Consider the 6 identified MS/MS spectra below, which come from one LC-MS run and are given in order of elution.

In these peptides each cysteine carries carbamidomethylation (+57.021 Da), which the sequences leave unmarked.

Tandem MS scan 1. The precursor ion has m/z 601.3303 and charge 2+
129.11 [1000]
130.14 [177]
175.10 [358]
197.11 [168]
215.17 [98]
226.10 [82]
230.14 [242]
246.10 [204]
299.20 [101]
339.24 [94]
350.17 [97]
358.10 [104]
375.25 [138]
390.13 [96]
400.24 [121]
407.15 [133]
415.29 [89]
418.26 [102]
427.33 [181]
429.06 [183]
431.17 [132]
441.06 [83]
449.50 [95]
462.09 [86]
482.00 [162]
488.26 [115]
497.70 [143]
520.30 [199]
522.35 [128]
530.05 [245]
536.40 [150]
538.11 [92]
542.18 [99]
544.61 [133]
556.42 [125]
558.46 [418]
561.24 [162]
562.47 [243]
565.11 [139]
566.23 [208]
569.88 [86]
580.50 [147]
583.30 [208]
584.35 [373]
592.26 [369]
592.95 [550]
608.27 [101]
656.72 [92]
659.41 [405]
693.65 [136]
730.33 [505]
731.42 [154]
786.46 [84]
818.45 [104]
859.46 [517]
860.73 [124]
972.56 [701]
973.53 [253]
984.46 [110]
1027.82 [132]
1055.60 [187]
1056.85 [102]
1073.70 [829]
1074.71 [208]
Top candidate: KTLEAELNQR (99%)
Assignments:
129.11 [1000] none
130.14 [177] none
175.10 [358] y1
197.11 [168] none
215.17 [98] none
226.10 [82] none
230.14 [242] b2
246.10 [204] none
299.20 [101] none
339.24 [94] none
350.17 [97] none
358.10 [104] none
375.25 [138] none
390.13 [96] none
400.24 [121] y3-NH3
407.15 [133] none
415.29 [89] none
418.26 [102] none
427.33 [181] none
429.06 [183] none
431.17 [132] none
441.06 [83] none
449.50 [95] none
462.09 [86] none
482.00 [162] none
488.26 [115] none
497.70 [143] none
520.30 [199] none
522.35 [128] none
530.05 [245] none
536.40 [150] none
538.11 [92] none
542.18 [99] none
544.61 [133] none
556.42 [125] none
558.46 [418] none
561.24 [162] none
562.47 [243] none
565.11 [139] none
566.23 [208] none
569.88 [86] none
580.50 [147] none
583.30 [208] none
584.35 [373] none
592.26 [369] p-H2O^2
592.95 [550] none
608.27 [101] none
656.72 [92] none
659.41 [405] y5
693.65 [136] none
730.33 [505] y6
731.42 [154] y6+i
786.46 [84] none
818.45 [104] none
859.46 [517] y7
860.73 [124] none
972.56 [701] y8
973.53 [253] y8+i
984.46 [110] none
1027.82 [132] none
1055.60 [187] y9-H2O
1056.85 [102] none
1073.70 [829] y9
1074.71 [208] y9+i

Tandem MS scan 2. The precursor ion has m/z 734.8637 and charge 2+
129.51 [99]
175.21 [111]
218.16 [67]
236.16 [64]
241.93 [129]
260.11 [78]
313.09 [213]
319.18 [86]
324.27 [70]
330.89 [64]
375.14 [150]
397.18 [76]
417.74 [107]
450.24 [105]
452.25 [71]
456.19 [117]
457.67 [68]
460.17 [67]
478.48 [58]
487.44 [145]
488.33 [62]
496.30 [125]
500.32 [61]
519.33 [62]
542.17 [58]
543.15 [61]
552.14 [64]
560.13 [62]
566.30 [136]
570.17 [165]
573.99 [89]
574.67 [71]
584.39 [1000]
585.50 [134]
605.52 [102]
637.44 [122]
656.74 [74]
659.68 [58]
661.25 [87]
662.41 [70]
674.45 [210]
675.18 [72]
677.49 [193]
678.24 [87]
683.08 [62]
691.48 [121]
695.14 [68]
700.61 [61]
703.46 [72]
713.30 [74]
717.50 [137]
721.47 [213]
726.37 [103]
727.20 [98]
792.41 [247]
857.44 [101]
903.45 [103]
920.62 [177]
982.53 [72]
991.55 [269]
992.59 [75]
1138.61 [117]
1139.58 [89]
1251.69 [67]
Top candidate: DGSAFAQAHPPATAK (99%)
Assignments:
129.51 [99] none
175.21 [111] none
218.16 [67] y2
236.16 [64] none
241.93 [129] b3-H2O
260.11 [78] b3
313.09 [213] b4-H2O
319.18 [86] y3
324.27 [70] none
330.89 [64] none
375.14 [150] none
397.18 [76] none
417.74 [107] none
450.24 [105] a5
452.25 [71] none
456.19 [117] none
457.67 [68] none
460.17 [67] b5-H2O
478.48 [58] b5
487.44 [145] y5
488.33 [62] y5+i
496.30 [125] y10^2
500.32 [61] none
519.33 [62] none
542.17 [58] none
543.15 [61] none
552.14 [64] none
560.13 [62] none
566.30 [136] y6-H2O
570.17 [165] y11^2
573.99 [89] none
574.67 [71] none
584.39 [1000] y6
585.50 [134] y6+i
605.52 [102] y12^2
637.44 [122] none
656.74 [74] none
659.68 [58] none
661.25 [87] none
662.41 [70] none
674.45 [210] none
675.18 [72] none
677.49 [193] b7 or y14^2
678.24 [87] none
683.08 [62] none
691.48 [121] none
695.14 [68] none
700.61 [61] none
703.46 [72] y7-H2O
713.30 [74] none
717.50 [137] none
721.47 [213] y7
726.37 [103] none
727.20 [98] none
792.41 [247] y8
857.44 [101] a9
903.45 [103] y9-NH3
920.62 [177] y9
982.53 [72] b10
991.55 [269] y10
992.59 [75] y10+i
1138.61 [117] y11
1139.58 [89] y11+i
1251.69 [67] b13

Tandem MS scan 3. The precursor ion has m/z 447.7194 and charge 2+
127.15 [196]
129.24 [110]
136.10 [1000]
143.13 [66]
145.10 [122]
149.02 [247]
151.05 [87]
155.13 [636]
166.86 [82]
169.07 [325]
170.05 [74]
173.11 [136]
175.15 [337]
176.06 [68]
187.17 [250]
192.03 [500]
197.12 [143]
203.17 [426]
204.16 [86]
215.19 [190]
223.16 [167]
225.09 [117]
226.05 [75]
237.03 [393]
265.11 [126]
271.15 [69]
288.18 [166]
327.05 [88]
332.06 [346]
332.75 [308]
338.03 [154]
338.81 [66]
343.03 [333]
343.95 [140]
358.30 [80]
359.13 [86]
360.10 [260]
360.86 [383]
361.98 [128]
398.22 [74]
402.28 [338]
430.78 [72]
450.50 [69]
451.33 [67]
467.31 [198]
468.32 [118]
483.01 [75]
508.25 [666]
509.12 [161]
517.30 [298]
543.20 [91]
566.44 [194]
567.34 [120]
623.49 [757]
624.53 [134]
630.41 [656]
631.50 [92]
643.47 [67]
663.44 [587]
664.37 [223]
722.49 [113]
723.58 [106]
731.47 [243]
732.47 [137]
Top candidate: GDVDGYIR (99%)
Assignments:
127.15 [196] none
129.24 [110] none
136.10 [1000] immonium Y
143.13 [66] none
145.10 [122] a2
149.02 [247] none
151.05 [87] none
155.13 [636] b2-H2O
166.86 [82] none
169.07 [325] none
170.05 [74] none
173.11 [136] b2
175.15 [337] y1
176.06 [68] none
187.17 [250] none
192.03 [500] none
197.12 [143] none
203.17 [426] none
204.16 [86] none
215.19 [190] none
223.16 [167] none
225.09 [117] none
226.05 [75] none
237.03 [393] none
265.11 [126] none
271.15 [69] y2-NH3
288.18 [166] y2
327.05 [88] none
332.06 [346] none
332.75 [308] none
338.03 [154] none
338.81 [66] none
343.03 [333] none
343.95 [140] none
358.30 [80] none
359.13 [86] none
360.10 [260] none
360.86 [383] none
361.98 [128] none
398.22 [74] none
402.28 [338] none
430.78 [72] none
450.50 [69] none
451.33 [67] none
467.31 [198] none
468.32 [118] none
483.01 [75] none
508.25 [666] y4
509.12 [161] y4+i
517.30 [298] none
543.20 [91] none
566.44 [194] none
567.34 [120] none
623.49 [757] y5
624.53 [134] y5+i
630.41 [656] none
631.50 [92] none
643.47 [67] none
663.44 [587] none
664.37 [223] none
722.49 [113] y6
723.58 [106] none
731.47 [243] none
732.47 [137] none

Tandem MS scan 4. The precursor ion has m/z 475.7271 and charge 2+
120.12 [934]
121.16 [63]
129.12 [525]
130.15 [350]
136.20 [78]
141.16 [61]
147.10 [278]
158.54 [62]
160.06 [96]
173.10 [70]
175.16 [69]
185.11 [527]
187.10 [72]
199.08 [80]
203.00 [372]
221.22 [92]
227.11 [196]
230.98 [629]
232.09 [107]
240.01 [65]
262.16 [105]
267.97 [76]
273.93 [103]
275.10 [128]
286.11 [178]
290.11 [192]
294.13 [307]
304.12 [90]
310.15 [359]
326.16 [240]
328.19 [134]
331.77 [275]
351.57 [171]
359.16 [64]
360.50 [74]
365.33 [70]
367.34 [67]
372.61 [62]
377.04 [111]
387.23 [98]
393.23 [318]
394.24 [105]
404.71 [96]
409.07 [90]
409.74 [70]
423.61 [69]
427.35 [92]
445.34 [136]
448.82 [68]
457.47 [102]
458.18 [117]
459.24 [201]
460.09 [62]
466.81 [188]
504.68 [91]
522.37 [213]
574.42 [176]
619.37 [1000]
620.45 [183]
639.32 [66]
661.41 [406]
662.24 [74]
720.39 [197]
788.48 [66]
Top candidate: DDTPEVFK (99%)
Assignments:
120.12 [934] immonium F
121.16 [63] none
129.12 [525] y1-H2O
130.15 [350] none
136.20 [78] none
141.16 [61] none
147.10 [278] y1
158.54 [62] none
160.06 [96] none
173.10 [70] none
175.16 [69] none
185.11 [527] none
187.10 [72] none
199.08 [80] none
203.00 [372] a2
221.22 [92] none
227.11 [196] none
230.98 [629] b2
232.09 [107] none
240.01 [65] none
262.16 [105] none
267.97 [76] none
273.93 [103] none
275.10 [128] none
286.11 [178] none
290.11 [192] none
294.13 [307] y2
304.12 [90] a3
310.15 [359] y5^2
326.16 [240] none
328.19 [134] none
331.77 [275] none
351.57 [171] none
359.16 [64] none
360.50 [74] none
365.33 [70] none
367.34 [67] none
372.61 [62] none
377.04 [111] none
387.23 [98] none
393.23 [318] y3
394.24 [105] y3+i
404.71 [96] none
409.07 [90] none
409.74 [70] none
423.61 [69] none
427.35 [92] none
445.34 [136] none
448.82 [68] none
457.47 [102] none
458.18 [117] none
459.24 [201] none
460.09 [62] none
466.81 [188] p-H2O^2
504.68 [91] none
522.37 [213] y4
574.42 [176] none
619.37 [1000] y5
620.45 [183] y5+i
639.32 [66] b6-H2O
661.41 [406] none
662.24 [74] none
720.39 [197] y6
788.48 [66] none

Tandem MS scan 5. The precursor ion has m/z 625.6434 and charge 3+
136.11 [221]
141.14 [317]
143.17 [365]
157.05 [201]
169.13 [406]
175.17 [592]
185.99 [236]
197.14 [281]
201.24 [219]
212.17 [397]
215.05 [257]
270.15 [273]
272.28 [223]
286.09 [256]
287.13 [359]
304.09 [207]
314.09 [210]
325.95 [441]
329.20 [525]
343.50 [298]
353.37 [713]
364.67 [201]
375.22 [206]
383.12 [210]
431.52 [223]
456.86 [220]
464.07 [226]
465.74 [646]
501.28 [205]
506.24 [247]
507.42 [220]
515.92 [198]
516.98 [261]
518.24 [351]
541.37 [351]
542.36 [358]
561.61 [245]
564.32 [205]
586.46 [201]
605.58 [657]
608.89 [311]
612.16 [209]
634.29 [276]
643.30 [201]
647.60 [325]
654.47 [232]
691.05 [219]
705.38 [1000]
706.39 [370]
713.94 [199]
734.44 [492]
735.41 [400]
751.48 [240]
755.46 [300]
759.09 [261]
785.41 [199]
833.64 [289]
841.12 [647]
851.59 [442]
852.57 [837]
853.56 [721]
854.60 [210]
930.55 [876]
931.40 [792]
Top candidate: ASAVVDTSDVPVEVMAER (99%)
Assignments:
136.11 [221] none
141.14 [317] b2-H2O
143.17 [365] none
157.05 [201] none
169.13 [406] none
175.17 [592] y1
185.99 [236] none
197.14 [281] none
201.24 [219] none
212.17 [397] b3-H2O
215.05 [257] none
270.15 [273] none
272.28 [223] none
286.09 [256] none
287.13 [359] none
304.09 [207] y2
314.09 [210] none
325.95 [441] none
329.20 [525] b4
343.50 [298] none
353.37 [713] none
364.67 [201] none
375.22 [206] y3
383.12 [210] none
431.52 [223] none
456.86 [220] none
464.07 [226] none
465.74 [646] none
501.28 [205] none
506.24 [247] y4
507.42 [220] none
515.92 [198] none
516.98 [261] none
518.24 [351] none
541.37 [351] none
542.36 [358] none
561.61 [245] none
564.32 [205] none
586.46 [201] none
605.58 [657] none
608.89 [311] none
612.16 [209] none
634.29 [276] none
643.30 [201] none
647.60 [325] none
654.47 [232] none
691.05 [219] none
705.38 [1000] none
706.39 [370] none
713.94 [199] none
734.44 [492] y6
735.41 [400] none
751.48 [240] none
755.46 [300] none
759.09 [261] none
785.41 [199] none
833.64 [289] none
841.12 [647] none
851.59 [442] none
852.57 [837] none
853.56 [721] none
854.60 [210] none
930.55 [876] y8
931.40 [792] none

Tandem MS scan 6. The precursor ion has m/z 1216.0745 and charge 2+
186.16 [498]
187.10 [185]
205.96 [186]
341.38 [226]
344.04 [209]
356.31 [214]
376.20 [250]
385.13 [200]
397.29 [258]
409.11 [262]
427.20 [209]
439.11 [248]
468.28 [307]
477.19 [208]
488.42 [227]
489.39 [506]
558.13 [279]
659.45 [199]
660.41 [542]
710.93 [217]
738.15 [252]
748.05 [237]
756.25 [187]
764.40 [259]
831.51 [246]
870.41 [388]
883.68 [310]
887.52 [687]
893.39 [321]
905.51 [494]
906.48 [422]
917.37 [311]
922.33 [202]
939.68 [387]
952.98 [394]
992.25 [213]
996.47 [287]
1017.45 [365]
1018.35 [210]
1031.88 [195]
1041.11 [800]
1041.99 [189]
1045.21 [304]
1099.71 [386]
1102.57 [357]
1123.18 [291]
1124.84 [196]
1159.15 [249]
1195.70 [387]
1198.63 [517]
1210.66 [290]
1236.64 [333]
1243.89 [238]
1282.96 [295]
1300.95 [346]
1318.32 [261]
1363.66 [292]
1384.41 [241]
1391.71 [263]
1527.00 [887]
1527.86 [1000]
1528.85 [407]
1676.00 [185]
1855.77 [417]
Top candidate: GDGSGAMTDLPEGILGENEVLSNR (90%)
Assignments:
186.16 [498] none
187.10 [185] none
205.96 [186] none
341.38 [226] none
344.04 [209] none
356.31 [214] b5-H2O
376.20 [250] y3
385.13 [200] none
397.29 [258] none
409.11 [262] none
427.20 [209] b6-H2O
439.11 [248] none
468.28 [307] none
477.19 [208] none
488.42 [227] none
489.39 [506] y4
558.13 [279] b7-H2O
659.45 [199] b8-H2O
660.41 [542] none
710.93 [217] none
738.15 [252] none
748.05 [237] none
756.25 [187] none
764.40 [259] a9
831.51 [246] y7
870.41 [388] none
883.68 [310] none
887.52 [687] b10-H2O
893.39 [321] none
905.51 [494] b10
906.48 [422] none
917.37 [311] none
922.33 [202] none
939.68 [387] none
952.98 [394] none
992.25 [213] none
996.47 [287] none
1017.45 [365] y9
1018.35 [210] y9+i
1031.88 [195] none
1041.11 [800] none
1041.99 [189] none
1045.21 [304] none
1099.71 [386] none
1102.57 [357] none
1123.18 [291] none
1124.84 [196] none
1159.15 [249] none
1195.70 [387] none
1198.63 [517] none
1210.66 [290] none
1236.64 [333] none
1243.89 [238] y11
1282.96 [295] none
1300.95 [346] y12
1318.32 [261] none
1363.66 [292] none
1384.41 [241] none
1391.71 [263] none
1527.00 [887] y14
1527.86 [1000] y14+i
1528.85 [407] none
1676.00 [185] none
1855.77 [417] y17

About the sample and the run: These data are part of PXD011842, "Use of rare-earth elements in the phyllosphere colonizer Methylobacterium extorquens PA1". The origin of the sample is Methylorubrum extorquens PA1. Conditions of this sample: strain: PA1; material: bacterial cells. Cleaved with trypsin. Instrument and fragmentation method: Orbitrap Fusion, HCD. MS2 resolution: low (0.5 m/z tolerance).